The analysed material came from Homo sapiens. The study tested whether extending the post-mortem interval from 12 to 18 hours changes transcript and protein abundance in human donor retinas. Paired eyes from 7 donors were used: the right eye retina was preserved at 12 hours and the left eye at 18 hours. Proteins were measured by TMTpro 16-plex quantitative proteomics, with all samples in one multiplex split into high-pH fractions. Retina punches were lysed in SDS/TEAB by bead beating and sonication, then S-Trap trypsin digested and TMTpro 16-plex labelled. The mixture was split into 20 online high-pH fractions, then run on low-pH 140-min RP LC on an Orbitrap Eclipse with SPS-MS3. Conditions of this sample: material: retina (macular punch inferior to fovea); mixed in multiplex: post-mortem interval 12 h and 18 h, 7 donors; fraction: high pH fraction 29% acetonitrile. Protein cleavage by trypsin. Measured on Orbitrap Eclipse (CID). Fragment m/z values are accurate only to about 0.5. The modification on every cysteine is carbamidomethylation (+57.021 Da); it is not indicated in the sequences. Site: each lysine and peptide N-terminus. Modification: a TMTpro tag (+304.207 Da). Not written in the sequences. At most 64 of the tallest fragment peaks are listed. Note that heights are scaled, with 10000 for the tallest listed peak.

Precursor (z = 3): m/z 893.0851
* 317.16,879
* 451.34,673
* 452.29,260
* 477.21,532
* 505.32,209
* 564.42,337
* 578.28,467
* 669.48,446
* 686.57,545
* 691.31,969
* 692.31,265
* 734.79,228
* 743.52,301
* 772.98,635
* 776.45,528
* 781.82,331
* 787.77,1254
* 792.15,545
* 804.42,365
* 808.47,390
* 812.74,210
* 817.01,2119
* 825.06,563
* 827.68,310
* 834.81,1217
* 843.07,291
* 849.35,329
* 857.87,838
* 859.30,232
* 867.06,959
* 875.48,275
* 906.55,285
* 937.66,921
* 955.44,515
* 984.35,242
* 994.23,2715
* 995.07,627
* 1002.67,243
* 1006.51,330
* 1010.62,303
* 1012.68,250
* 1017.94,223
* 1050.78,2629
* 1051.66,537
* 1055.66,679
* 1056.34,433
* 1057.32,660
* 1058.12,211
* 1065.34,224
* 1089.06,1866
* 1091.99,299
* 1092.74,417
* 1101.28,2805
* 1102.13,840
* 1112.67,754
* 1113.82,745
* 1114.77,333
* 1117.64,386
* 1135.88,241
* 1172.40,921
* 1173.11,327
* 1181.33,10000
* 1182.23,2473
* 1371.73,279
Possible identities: {"DYEFM[Oxidation]WNPHLGYILTCPSN": "99%"}
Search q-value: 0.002 | From protein: Creatine kinase B-type (CKB, P12277) | Position in protein: 268-286 | Taxon: Homo sapiens | Peptide ends: one end was not made by the enzyme
Peaks accounted for: 1181.33 b16++ | 1101.28 b15++ | 994.23 b13++ | 1050.78 b14++ | 691.31 y6 | 937.66 b12++ | 1172.40 b16-H2O++ or b16-NH3++ | 317.16 y3 | 686.57 y12++ | 477.21 y4 | 578.28 y5 | 804.42 y7 | 743.52 y13++ | 1371.73 y12 | 692.31 y6 13C | 859.30 b4